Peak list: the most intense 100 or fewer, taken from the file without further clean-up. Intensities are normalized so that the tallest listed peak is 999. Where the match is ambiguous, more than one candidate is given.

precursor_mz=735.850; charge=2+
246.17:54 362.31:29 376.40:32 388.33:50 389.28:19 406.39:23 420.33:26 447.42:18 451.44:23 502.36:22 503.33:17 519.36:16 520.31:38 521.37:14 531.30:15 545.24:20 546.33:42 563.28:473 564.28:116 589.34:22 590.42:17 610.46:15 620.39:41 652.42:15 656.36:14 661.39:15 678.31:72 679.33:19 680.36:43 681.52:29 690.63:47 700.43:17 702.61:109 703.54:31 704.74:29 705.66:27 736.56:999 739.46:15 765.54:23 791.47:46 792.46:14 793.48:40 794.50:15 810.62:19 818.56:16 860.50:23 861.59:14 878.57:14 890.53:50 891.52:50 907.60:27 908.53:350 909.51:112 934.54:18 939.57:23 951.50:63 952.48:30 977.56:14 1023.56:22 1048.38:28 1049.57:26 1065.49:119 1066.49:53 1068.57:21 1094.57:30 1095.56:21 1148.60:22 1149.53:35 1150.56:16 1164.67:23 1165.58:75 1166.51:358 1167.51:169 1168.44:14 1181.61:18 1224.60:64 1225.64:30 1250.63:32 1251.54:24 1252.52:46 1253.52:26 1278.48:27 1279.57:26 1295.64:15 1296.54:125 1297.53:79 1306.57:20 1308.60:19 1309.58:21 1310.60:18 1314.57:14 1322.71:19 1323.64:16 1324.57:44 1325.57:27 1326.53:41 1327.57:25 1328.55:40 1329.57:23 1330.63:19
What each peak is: y4 (563.28) | b5 (908.53) | b8 (1296.54) | y8 (1065.49) | y4 isotope (564.28) | b5 isotope (909.51) | b8 isotope (1297.53) | y5 (678.31) | y7 (951.50) | y8 isotope (1066.49) | b5-NH3 (891.52) | b5-H2O (890.53) | y6 (791.47) | b3 (680.36) | y4-NH3 (546.33) | b4 (793.48) | b2 (520.31) | y7 isotope (952.48) | b1 (406.39) | b2-H2O (502.36) | b6 (1068.57) | y4-H2O (545.24) | y5 isotope (679.33) | b7 (1181.61) | a3 (652.42) | y5-NH3 (661.39) | b4 isotope (794.50) | y6 isotope (792.46) | b2 isotope (521.37)
Top candidate: (itraq8)-TNC(cam)LDC(cam)LDR
Est. probability: 0.99
Competing matches: none close
Calculated monoisotopic mass: 1469.6910 Da; Cleavages seen: 8 of 8; Source protein: Synaptojanin-1 (Synj1, Q62910); Position in protein: 381-389; Precursor neutral mass: 1469.685 Da; Stretches of unproven order: none

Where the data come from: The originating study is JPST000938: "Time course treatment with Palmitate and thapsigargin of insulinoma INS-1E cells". Sample: Rattus rattus. The sample: material: INS-1E insulinoma cells; strain: INS-1E. The enzyme used for digestion was trypsin. The fragmentation method was CID, and the measurements were made on LTQ Orbitrap Velos. Expect fragment mass errors of up to 0.5 m/z.